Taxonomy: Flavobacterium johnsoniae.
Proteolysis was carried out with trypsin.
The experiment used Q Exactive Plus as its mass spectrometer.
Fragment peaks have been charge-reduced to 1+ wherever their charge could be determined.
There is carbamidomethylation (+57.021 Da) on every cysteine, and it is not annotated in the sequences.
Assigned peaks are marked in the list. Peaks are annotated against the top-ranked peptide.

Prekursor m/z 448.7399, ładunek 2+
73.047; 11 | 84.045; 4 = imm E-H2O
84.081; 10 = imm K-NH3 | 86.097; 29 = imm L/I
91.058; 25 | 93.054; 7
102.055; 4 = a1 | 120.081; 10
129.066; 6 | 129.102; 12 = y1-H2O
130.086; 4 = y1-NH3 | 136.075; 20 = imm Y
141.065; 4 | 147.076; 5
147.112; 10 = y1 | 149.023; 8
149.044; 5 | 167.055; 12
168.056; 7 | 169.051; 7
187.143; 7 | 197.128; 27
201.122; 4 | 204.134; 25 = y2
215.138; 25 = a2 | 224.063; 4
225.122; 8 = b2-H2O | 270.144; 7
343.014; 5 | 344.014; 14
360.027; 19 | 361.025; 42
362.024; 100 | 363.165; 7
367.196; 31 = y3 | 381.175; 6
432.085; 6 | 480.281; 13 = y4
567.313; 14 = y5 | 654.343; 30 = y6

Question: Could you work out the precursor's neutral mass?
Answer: (m/z − 1.00728) × 2 = 895.465 Da.

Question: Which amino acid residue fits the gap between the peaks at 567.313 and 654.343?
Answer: Observed 87.030, residue mass 87.032, matched to serine (S).

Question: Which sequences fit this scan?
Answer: ELSSLYGK
ID confidence: almost certain, 99%